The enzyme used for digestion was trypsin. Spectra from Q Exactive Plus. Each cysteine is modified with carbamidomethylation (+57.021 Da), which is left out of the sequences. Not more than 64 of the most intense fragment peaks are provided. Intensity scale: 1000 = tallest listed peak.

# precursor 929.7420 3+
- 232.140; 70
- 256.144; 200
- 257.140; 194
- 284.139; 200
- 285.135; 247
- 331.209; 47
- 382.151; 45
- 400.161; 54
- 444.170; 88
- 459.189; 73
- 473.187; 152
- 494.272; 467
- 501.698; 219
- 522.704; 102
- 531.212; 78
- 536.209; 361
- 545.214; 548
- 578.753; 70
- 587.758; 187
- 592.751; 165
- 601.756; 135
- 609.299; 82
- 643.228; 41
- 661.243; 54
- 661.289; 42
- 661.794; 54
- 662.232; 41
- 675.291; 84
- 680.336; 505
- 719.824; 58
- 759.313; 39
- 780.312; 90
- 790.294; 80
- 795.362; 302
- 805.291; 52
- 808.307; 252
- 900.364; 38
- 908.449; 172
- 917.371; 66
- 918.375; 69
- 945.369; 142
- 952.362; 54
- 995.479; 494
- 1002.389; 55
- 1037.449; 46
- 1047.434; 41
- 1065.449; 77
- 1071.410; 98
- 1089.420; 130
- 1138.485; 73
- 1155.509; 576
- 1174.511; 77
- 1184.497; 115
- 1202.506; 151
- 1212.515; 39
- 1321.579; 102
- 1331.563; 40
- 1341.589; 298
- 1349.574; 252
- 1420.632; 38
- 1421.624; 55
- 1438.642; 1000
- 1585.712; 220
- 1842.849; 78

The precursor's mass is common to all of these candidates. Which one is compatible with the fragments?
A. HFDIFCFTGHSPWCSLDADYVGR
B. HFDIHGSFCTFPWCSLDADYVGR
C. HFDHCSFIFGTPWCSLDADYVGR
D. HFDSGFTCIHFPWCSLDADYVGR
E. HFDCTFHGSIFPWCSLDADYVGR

Select E (HFDCTFHGSIFPWCSLDADYVGR). In terms of matched b and y ions, the counts are 16 for A, 19 for B, 16 for C, 21 for D and 28 for E.

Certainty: 0.99
Assigned peaks: 1438.642 [y12+], 1155.509 [y10+], 545.214 [b9++], 680.336 [y6+], 995.479 [y9+], 494.272 [y4+], 536.209 [b9-H2O++], 795.362 [y7+], 1341.589 [y11+], 808.307 [b6+], 1349.574 [b11+], 285.135 [b2+], 1585.712 [y13+], 501.698 [b8++], 256.144 [int(PW-CO)], 284.139 [int(PW)], 257.140 [a2+], 908.449 [y8+], 592.751 [b10-H2O++], 473.187 [b7++], 1202.506 [b10+], 945.369 [b7+], 601.756 [b10++], 1089.420 [b9+], 1184.497 [b10-H2O+], 1321.579 [a11+], 1071.410 [b9-H2O+], 780.312 [a6+], 444.170 [int(PWC)], 675.291 [b11++], 609.299 [y5+], 790.294 [b6-H2O+], 1842.849 [y16+], 1174.511 [a10+], 1138.485 [y10-NH3+], 232.140 [y2+], 918.375 [a7+ iso1], 917.371 [a7+], 719.824 [y12++], 1421.624 [y12-NH3+], 1002.389 [b8+], 400.161 [b3+], 661.243 [b5+], 331.209 [y3+], 382.151 [b3-H2O+], 643.228 [b5-H2O+], 1331.563 [b11-H2O+], 759.313 [int(PWCSLD)], 1420.632 [y12-H2O+]